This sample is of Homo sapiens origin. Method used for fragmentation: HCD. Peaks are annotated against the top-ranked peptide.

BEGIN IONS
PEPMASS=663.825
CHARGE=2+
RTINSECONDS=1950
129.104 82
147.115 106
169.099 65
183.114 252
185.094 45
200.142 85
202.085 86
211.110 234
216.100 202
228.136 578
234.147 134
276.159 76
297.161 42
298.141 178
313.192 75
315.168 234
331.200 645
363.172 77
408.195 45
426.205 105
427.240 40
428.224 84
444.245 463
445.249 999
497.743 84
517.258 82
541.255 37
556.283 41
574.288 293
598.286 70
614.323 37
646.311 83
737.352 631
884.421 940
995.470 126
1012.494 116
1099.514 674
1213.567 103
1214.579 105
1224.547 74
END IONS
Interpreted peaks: 147.115 = y1 | 234.147 = y2 | 331.200 = y3 | 445.249 = y4 | 574.288 = y5 | 737.352 = y6 | 884.421 = y7 | 1099.514 = y9 | 1213.567 = y10 | 228.136 = b2 | 315.168 = b3 | 129.104 = y1-18 | 313.192 = y3-18 | 556.283 = y5-18 | 497.743 = y8-18^2 | 541.255 = y9-18^2 | 211.110 = b2-17 | 297.161 = b3-18 | 298.141 = b3-17 | 426.205 = b4-17 | 200.142 = a2 | 185.094 = int PS | 202.085 = int NS | 216.100 = int SQ | 363.172 = int SQF | 1214.579 = y10 M+1
Possible peptides:
1) LNSQFYENPSK (99%)
Chemical formula: C59H87N15O20
Monoisotopic mass: 1325.6252 Da
Share of listed intensity explained: 81%
Protein: Serine/threonine-protein phosphatase CPPED1 (CPPED1, Q9BRF8)
Location: 163-173
Observed mass: 1325.635 Da